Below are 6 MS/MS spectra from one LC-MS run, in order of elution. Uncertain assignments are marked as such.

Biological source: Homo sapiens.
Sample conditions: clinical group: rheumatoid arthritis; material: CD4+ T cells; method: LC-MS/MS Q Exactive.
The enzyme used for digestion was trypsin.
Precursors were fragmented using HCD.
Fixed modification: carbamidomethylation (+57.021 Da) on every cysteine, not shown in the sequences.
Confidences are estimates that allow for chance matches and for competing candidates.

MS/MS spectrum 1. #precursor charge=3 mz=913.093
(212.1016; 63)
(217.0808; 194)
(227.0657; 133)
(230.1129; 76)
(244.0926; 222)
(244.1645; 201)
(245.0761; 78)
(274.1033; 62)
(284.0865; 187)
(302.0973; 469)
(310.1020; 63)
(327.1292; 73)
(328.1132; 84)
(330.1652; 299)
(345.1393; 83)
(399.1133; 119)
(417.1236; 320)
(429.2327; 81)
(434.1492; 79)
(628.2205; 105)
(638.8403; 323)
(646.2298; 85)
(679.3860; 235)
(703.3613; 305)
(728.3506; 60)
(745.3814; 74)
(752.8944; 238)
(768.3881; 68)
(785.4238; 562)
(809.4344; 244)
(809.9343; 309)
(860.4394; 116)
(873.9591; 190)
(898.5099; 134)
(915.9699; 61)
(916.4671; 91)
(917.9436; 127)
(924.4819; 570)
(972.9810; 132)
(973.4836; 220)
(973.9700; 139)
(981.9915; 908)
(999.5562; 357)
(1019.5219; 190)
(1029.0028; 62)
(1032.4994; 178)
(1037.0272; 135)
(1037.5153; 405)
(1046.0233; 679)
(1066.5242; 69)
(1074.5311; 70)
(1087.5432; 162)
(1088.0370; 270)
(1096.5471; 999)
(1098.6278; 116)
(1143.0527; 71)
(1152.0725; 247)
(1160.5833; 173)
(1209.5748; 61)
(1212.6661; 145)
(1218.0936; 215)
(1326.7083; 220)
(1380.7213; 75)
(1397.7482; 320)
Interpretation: DGEDQTQDTELVETRPAGDRTFQK at M+1
Chance of being right: 0.90
Molecular formula: C112H178N34O46 | Share of listed intensity explained: 74% | Source protein: HLA class I histocompatibility antigen, B alpha chain (HLA-B, P01889) | Position in protein: 244-267 | Species: Homo sapiens | Precursor neutral mass: 2736.257 Da (M+1 peak)
Ions assigned:
1096.5471	y19(2+)
981.9915	y17(2+)
1046.0233	y18(2+)
924.4819	y16(2+)
302.0973	b3
1037.5153	y18-NH3(2+)
638.8403	y11(2+)
417.1236	b4
809.9343	y14(2+) iso1
703.3613	y12(2+)
330.1652	VET internal
1088.0370	y19-NH3(2+)
1152.0725	y20-NH3(2+)
809.4344	y14(2+)
752.8944	y13(2+)
679.3860	y5
244.0926	DQ internal
973.4836	y17-NH3(2+)
1218.0936	y21(2+)
217.0808	DT internal
1019.5219	y9
873.9591	y15(2+)
284.0865	b3-H2O
1160.5833	y20(2+)
1087.5432	y19-H2O(2+)
1037.0272	y18-H2O(2+)
227.0657	ED-H2O internal
972.9810	y17-H2O(2+)
399.1133	b4-H2O
628.2205	b6-H2O
916.4671	y16-NH3(2+) iso1
646.2298	b6
345.1393	DQT internal
245.0761	ED internal
230.1129	QT internal
327.1292	DQT-H2O internal
212.1016	QT-H2O internal
274.1033	a3
915.9699	y16-NH3(2+)
1209.5748	y21-NH3(2+)

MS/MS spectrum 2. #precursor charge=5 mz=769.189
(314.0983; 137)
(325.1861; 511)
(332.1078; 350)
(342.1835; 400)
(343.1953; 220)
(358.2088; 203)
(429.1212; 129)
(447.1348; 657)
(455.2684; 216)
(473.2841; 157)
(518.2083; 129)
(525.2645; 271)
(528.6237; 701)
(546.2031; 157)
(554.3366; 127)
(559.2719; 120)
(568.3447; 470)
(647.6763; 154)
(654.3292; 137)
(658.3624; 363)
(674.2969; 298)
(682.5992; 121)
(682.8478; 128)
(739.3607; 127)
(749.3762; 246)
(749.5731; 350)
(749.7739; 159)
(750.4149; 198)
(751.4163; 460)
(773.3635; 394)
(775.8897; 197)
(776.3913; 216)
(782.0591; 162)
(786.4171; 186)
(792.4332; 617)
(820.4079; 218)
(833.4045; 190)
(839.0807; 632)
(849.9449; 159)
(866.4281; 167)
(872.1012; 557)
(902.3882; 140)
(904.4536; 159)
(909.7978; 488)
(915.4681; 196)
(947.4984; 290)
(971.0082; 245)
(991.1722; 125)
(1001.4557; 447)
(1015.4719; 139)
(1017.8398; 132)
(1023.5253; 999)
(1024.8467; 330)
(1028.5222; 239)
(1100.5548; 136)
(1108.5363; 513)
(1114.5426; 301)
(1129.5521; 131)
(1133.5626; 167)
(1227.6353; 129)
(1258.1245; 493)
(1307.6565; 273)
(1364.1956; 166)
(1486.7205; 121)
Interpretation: VKDTDDVPMILVGNKCDLEDERVVGKEQGQNLAR at M+1
Chance of being right: 0.90
Molecular formula: C160H270N48O57S2 | Share of listed intensity explained: 70% | Precursor neutral mass: 3840.909 Da (M+1 peak)
Ions assigned:
1023.5253	y27(3+)
528.6237	y14(3+)
447.1348	DTDD internal
839.0807	y22(3+)
792.4332	y14(2+)
872.1012	y23(3+)
1108.5363	y19(2+)
325.1861	b3-H2O
1258.1245	y22(2+)
909.7978	y24(3+)
1001.4557	b9
342.1835	PMI internal
773.3635	b7
658.3624	y6
332.1078	DTD internal
1114.5426	b10
674.2969	b6
947.4984	y25(3+)
1307.6565	y23(2+)
749.3762	b14(2+)
971.0082	y17(2+)
1028.5222	y18(2+)
343.1953	b3
455.2684	y4-H2O
915.4681	y8
786.4171	y7
1364.1956	y24(2+)
782.0591	y20(3+)
849.9449	y15(2+)
473.2841	y4
647.6763	y17(3+)
314.0983	DTD-H2O internal
1227.6353	b11
739.3607	y19(3+)
554.3366	PMILV internal
991.1722	y26(3+)
559.2719	b5

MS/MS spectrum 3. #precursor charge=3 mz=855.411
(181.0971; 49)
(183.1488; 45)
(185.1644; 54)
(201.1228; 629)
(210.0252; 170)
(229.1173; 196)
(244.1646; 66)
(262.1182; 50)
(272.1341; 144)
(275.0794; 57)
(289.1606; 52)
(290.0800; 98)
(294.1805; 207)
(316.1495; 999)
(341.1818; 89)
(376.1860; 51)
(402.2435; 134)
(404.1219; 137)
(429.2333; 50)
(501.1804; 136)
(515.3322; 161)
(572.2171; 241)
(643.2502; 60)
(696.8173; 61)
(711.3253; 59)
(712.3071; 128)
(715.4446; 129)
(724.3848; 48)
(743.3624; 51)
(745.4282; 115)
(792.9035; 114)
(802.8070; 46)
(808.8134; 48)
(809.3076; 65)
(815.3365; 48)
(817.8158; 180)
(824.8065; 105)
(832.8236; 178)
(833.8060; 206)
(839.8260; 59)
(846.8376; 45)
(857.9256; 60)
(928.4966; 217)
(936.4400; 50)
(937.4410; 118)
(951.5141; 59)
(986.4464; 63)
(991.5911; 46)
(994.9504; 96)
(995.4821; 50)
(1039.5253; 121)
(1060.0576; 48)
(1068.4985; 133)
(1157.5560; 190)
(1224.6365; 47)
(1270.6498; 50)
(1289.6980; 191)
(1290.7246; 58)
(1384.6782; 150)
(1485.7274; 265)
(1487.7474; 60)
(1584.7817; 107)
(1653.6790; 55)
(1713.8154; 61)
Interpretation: SLDLFN(+0.98)CEVTNLNDYRESVFK
Chance of being right: 0.50
Not ruled out: SLDLFNCEVTNLNDYRESVFK at M+1 [0.40]
Deamidation and a 13C precursor both add about 1 Da.
Source protein: Acidic leucine-rich nuclear phosphoprotein 32 family member B (ANP32B, Q92688) | Position in protein: 117-137 | Species: Homo sapiens | Precursor neutral mass: 2563.211 Da
Ions assigned, taking the likeliest candidate:
316.1495	b3
201.1228	b2
1485.7274	y12
928.4966	y7
294.1805	y2
229.1173	LD internal
1157.5560	y9
1384.6782	y11
1068.4985	y17(2+)
937.4410	y15(2+)
792.9035	y13(2+)
1584.7817	y13
290.0800	CE internal
994.9504	y16(2+)
986.4464	y16-NH3(2+)
743.3624	y12(2+)
376.1860	DLF internal
1270.6498	y10
429.2333	b4

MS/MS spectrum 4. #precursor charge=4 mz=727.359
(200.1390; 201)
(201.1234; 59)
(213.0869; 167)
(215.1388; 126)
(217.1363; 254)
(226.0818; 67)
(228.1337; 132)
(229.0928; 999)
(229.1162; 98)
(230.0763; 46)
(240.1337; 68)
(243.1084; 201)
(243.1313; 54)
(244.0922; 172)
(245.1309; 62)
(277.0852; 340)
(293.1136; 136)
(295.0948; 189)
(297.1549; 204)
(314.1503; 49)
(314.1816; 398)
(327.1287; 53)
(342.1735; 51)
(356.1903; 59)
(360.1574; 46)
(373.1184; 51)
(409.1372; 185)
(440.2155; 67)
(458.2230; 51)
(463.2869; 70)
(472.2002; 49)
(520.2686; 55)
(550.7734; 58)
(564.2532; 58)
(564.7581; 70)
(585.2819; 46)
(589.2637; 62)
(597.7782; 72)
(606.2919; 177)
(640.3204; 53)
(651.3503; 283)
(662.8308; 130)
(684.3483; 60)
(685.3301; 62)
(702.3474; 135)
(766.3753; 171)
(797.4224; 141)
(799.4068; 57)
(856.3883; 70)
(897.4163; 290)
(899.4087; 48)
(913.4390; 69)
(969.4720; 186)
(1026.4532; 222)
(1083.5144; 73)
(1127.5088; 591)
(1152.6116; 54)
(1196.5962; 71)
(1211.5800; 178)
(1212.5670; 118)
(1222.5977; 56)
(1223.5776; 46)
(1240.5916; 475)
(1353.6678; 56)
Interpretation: GGNIGDGGGAADRVINQILTEMDGMSTKK at M+1
Chance of being right: 0.90
Molecular formula: C118H201N37O44S2 | Share of listed intensity explained: 47% | Source protein: Transitional endoplasmic reticulum ATPase (VCP, P55072) | Position in protein: 587-615 | Species: Homo sapiens | Precursor neutral mass: 2905.407 Da (M+1 peak)
Ions assigned:
229.0928	b3
1127.5088	y10
1240.5916	y11
314.1816	a4
897.4163	y8
651.3503	y6
1026.4532	y9
243.1084	GGGA internal
766.3753	y7
1196.5962	y23(2+)
463.2869	y4
564.7581	y10(2+) iso1
356.1903	INQ internal
564.2532	y10(2+)
1353.6678	y12
1222.5977	y11-H2O
342.1735	b4
1223.5776	y11-NH3
230.0763	GDG internal

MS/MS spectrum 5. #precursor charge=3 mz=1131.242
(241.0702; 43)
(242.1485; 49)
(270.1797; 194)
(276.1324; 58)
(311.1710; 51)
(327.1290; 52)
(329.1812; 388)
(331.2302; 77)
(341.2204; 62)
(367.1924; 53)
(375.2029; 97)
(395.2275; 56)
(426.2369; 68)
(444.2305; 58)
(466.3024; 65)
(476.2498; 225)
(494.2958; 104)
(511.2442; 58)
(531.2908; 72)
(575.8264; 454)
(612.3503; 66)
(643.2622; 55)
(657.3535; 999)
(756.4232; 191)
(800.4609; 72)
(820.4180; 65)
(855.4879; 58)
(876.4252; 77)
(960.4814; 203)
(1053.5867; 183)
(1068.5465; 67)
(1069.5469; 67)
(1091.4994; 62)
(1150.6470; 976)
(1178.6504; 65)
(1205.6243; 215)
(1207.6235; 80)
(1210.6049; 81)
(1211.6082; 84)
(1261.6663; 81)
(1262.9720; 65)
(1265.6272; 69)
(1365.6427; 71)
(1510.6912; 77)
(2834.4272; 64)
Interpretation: SIQFVDWCPTGFKVGINYQPPTVVPGGDLAK at M+1
Chance of being right: 0.85
Not ruled out: none of these [0.15]
Molecular formula: C157H236N38O44S | Share of listed intensity explained: 70% | Precursor neutral mass: 3390.704 Da (M+1 peak)
Ions assigned:
657.3535	y7
1150.6470	y12
575.8264	y12(2+)
329.1812	b3
476.2498	b4
270.1797	VGI internal
756.4232	y8
1053.5867	y11
494.2958	PPTVV internal
375.2029	QFV internal
1261.6663	y13-NH3
331.2302	y3
876.4252	b7
531.2908	PTGFK internal
276.1324	QF internal
855.4879	y9
395.2275	PPTV internal
327.1290	PGGD internal
311.1710	b3-H2O
242.1485	IQ internal

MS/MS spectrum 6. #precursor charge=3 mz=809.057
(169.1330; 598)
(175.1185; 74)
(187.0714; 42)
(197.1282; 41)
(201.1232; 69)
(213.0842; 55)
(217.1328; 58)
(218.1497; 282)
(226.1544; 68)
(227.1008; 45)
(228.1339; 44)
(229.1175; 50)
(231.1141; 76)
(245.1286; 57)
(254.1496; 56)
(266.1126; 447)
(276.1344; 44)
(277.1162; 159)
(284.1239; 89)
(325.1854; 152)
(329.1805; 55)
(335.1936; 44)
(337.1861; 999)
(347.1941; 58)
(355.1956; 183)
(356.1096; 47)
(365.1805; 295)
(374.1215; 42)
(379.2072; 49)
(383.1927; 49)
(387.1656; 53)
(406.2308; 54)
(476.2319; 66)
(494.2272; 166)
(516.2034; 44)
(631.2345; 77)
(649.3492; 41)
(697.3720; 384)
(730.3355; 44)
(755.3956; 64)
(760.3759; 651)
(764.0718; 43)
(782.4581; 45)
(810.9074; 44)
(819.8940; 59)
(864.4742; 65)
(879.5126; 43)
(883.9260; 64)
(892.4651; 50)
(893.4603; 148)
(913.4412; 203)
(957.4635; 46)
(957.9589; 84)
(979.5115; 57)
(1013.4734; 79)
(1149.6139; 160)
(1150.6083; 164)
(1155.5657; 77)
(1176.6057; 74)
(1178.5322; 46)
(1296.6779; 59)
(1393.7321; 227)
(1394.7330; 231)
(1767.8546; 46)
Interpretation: EGPVQFEEDPFGLDKFLEEAK at M+1
Chance of being right: 0.85
Not ruled out: none of these [0.15]
Molecular formula: C111H162N24O37 | Share of listed intensity explained: 46% | Source protein: SNW domain-containing protein 1 (SNW1, Q13573) | Position in protein: 489-509 | Species: Homo sapiens | Precursor neutral mass: 2424.149 Da (M+1 peak)
Ions assigned:
266.1126	b3-H2O
697.3720	y12(2+)
365.1805	b4-H2O
218.1497	y2
1394.7330	y12 iso1
1393.7321	y12
355.1956	a4
494.2272	b5-NH3
1150.6083	y10 iso1
1149.6139	y10
325.1854	PVQ internal
284.1239	b3
957.9589	y16(2+) iso1
201.1232	y2-NH3
476.2319	y4
864.4742	y7
883.9260	y15(2+)
1296.6779	y11
347.1941	y3
979.5115	y8
254.1496	GPV internal
329.1805	y3-H2O
383.1927	b4
356.1096	EED-H2O internal
957.4635	y16(2+)
730.3355	PVQFEE internal
187.0714	b2
374.1215	EED internal